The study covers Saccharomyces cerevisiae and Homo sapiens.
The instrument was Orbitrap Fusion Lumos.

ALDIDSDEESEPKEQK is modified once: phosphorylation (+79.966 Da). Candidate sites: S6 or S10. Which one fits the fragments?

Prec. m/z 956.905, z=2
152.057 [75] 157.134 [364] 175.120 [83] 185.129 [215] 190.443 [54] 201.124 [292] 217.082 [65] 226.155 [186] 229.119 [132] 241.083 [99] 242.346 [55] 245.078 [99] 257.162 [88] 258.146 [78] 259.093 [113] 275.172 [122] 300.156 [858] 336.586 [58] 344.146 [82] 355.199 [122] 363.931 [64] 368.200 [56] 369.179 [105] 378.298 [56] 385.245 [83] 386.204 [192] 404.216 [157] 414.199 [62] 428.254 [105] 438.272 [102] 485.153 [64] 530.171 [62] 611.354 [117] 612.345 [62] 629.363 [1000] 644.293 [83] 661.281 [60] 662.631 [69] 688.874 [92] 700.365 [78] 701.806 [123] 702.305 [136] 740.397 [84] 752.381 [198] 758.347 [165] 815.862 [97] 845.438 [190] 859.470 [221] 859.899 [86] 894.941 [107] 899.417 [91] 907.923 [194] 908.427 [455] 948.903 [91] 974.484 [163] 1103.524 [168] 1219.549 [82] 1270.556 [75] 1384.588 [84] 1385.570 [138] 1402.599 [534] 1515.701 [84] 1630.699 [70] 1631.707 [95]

The signal assigned to y(7) at 845.438, y(8) at 974.484 and y(9) at 1103.524 is compatible with S6 and not with S10. So it is S6: ALDIDS[+79.9663]DEESEPKEQK.

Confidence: firm
Peak annotations: {"157.134": "a(2)", "185.129": "b(2)", "201.124": "LD-28 internal", "217.082": "ES internal", "226.155": "PK internal", "229.119": "LD internal", "241.083": "EE-18 internal", "245.078": "DE internal", "257.162": "y(2)-18", "258.146": "y(2)-17", "259.093": "EE internal", "275.172": "y(2)", "300.156": "b(3)", "344.146": "DID internal", "355.199": "EPK internal", "386.204": "y(3)-18", "404.216": "y(3)", "611.354": "y(5)-18", "629.363": "y(5)", "644.293": "y(11)-98^2", "701.806": "y(12)-98^2", "702.305": "y(12)-98^2+i", "740.397": "y(6)-18", "758.347": "y(13)-98^2", "815.862": "y(14)-98^2", "845.438": "y(7)", "907.923": "prec-98^2", "974.484": "y(8)", "1103.524": "y(9)", "1402.599": "y(12)-98", "1630.699": "y(14)-98", "1631.707": "y(14)-98+i"}